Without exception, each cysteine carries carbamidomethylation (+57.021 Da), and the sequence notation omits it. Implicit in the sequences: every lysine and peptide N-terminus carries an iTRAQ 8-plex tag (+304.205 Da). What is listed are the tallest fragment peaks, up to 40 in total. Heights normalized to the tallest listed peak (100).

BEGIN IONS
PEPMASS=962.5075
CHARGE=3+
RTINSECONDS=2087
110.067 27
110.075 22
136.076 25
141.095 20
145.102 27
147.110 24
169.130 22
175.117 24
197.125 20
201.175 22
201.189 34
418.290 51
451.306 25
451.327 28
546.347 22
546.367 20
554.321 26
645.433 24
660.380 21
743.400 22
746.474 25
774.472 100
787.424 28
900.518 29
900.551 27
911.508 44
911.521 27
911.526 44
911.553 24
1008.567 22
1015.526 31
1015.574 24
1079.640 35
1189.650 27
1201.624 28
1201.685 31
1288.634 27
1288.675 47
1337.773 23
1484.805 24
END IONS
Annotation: 110.067 Imm-H | 169.130 internal PV-CO | 175.117 y1 | 197.125 internal PV | 418.290 b1 | 546.347 b2 | 554.321 b7++ | 645.433 b3 | 774.472 b4 | 787.424 y6 | 900.518 y7 | 911.526 b5 | 1008.567 b6 | 1015.526 y8 | 1201.624 y10 | 1288.675 y11
Candidates:
  IQVEHPVTEM(+15.99)ISSVDLIEEQIR	confident
Modifications: oxidation on M10
Formula: C118[13C]7H209N32[15N]O42S
Mass error: -5.3 ppm
Matched intensity: 46%
Cleavages seen: 13 of 21
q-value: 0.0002
Observed mass: 2884.501 Da
Order not fixed by the main ion series: T8-I11, S13-V14, I17-I21

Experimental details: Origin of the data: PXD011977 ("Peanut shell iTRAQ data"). Species of origin: Arachis hypogaea. Sample details: run type: fraction series; material: shell; extract: high-pH reversed-phase peptide fraction; itraq channels: mixed treatment conditions. Protein digestion was performed with trypsin. Run on TripleTOF 5600.